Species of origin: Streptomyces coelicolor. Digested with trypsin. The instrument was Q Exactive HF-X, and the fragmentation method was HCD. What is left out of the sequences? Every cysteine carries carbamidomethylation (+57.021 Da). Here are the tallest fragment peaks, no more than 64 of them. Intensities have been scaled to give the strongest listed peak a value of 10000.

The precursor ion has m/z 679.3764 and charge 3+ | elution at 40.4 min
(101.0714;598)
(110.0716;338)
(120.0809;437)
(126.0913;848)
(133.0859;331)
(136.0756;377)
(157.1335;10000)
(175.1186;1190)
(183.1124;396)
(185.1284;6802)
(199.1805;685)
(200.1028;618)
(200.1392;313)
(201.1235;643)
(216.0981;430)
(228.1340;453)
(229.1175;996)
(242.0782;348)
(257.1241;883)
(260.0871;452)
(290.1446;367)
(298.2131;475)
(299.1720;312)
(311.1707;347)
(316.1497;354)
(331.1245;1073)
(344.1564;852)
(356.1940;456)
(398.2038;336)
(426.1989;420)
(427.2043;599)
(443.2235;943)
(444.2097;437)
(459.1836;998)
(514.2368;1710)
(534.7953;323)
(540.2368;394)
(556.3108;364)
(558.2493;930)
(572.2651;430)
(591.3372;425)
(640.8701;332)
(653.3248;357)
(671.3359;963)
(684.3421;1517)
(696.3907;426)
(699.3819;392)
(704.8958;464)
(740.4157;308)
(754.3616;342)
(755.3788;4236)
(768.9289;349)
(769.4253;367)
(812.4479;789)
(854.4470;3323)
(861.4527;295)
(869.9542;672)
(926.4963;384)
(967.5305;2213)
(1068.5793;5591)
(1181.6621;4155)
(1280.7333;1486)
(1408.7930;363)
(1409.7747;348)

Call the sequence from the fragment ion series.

The precursor m/z of 679.3764 at charge 3+ translates to a neutral mass of 2035.107 Da.

Start at 19.018 (water plus a proton) and follow the y series from the C-terminus:
y1 175.1186: +156.1008 = R
y2 290.1446: +115.0260 = D
y3 427.2043: +137.0597 = H
y4 514.2368: +87.0325 = S
y? 684.3421: +170.1053 = possibly A + V, or G + L/I
y? 755.3788: +71.0367 = A
y? 854.4470: +99.0682 = V
y? 967.5305: +113.0835 = L/I
y? 1068.5793: +101.0488 = T
y? 1181.6621: +113.0828 = L/I
y? 1280.7333: +99.0712 = V
y? 1408.7930: +128.0597 = Q
From the last y ion up to MH+: 627.32 = a gap (residues unknown)

Series: b; read from: N-terminus; start: a proton (1.007):
b2 185.1284: +184.1211 = possibly A + L/I
b3 298.2131: +113.0847 = L/I

Given the precursor mass, the b ion at 298.2131 and the y ion at 1408.7930 break bonds that are 330.12 apart: a gap (residues unknown)

That gives (184.1211 Da)L(330.12 Da)QVLTLVA(170.1053 Da)SHDR; these steps do not settle the rest. Each L may be isoleucine.

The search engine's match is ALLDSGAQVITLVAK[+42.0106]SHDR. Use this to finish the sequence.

184.1211: AL, 184.121 by calculation
330.12: DSGA, 330.118 by calculation
170.1053: K[+42.0106], 170.106 by calculation
Whole peptide: calculated 2035.106 Da, measured 2035.107.

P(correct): 0.99
Assignments:
| m/z | ion |
|---|---|
| 175.1186 | y1 +R |
| 290.1446 | y2 +D |
| 427.2043 | y3 +H |
| 514.2368 | y4 +S |
| 684.3421 | y5 +K[+42.0106] |
| 755.3788 | y6 +A |
| 854.4470 | y7 +V |
| 967.5305 | y8 +L |
| 1068.5793 | y9 +T |
| 534.7953 | y9^2 |
| 1181.6621 | y10 +I |
| 591.3372 | y10^2 |
| 1280.7333 | y11 +V |
| 640.8701 | y11^2 |
| 1408.7930 | y12 +Q |
| 704.8958 | y12^2 |
| 740.4157 | y13^2 +A |
| 768.9289 | y14^2 +G |
| 812.4479 | y15^2 +S |
| 869.9542 | y16^2 +D |
| 926.4963 | y17^2 +L |
| 185.1284 | b2 +AL |
| 298.2131 | b3 +L |
| 696.3907 | y12-NH3^2 |
| 157.1335 | a2 |
| 200.1028 | int AQ |
| 200.1392 | int QV-CO |
| 201.1235 | int LD-CO |
| 216.0981 | int SGA |
| 228.1340 | int QV |
| 229.1175 | int LD |
| 242.0782 | int DSG-H2O |
| 257.1241 | int GAQ |
| 260.0871 | int DSG |
| 299.1720 | int AQV |
| 316.1497 | int LDS |
| 331.1245 | int DSGA |
| 344.1564 | int SGAQ |
| 356.1940 | int GAQV |
| 101.0714 | Imm-Q |
| 110.0716 | Imm-H |
| 126.0913 | Imm-K(ac)-NH3 |
| 769.4253 | y14^2 iso1 |